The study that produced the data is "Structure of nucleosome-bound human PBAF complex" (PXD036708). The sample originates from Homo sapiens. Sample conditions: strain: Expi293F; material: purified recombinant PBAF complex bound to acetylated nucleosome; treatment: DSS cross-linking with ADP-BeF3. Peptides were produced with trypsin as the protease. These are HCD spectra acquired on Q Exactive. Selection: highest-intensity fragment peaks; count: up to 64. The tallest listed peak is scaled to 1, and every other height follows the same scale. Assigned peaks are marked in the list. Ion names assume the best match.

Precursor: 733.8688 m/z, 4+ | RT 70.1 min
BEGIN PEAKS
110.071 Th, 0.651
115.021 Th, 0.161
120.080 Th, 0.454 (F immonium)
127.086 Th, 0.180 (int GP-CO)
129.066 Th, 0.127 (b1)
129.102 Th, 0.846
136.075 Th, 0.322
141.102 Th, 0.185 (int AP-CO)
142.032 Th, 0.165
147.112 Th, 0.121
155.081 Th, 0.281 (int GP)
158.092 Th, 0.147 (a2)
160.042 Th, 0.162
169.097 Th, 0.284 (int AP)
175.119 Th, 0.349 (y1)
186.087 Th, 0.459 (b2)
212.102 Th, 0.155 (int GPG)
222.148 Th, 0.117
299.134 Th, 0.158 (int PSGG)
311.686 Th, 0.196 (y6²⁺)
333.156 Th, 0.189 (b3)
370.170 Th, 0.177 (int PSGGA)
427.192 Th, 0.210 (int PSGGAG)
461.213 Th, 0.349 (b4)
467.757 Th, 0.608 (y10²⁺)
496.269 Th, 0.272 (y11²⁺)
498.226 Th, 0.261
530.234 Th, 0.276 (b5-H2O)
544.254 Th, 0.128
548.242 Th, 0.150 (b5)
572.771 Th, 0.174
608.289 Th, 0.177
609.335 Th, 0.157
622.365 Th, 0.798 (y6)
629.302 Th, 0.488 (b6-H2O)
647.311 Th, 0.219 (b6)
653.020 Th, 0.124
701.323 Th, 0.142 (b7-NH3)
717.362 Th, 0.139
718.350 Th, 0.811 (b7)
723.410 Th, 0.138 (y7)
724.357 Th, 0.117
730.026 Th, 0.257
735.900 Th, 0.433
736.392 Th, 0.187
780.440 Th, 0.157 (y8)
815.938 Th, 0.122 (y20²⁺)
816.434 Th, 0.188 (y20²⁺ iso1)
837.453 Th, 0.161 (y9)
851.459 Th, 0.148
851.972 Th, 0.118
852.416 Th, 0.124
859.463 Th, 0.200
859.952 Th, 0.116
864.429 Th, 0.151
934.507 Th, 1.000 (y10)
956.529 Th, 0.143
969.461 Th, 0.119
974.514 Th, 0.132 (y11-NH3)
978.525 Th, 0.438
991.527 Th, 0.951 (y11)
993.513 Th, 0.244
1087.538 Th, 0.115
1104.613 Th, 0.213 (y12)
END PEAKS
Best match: [+57.0215]-AGFQSVAPSGGAGASGGAGAAAALGPGGTPGPPVR [likely, 80%]
Neutral mass: 2931.446 Da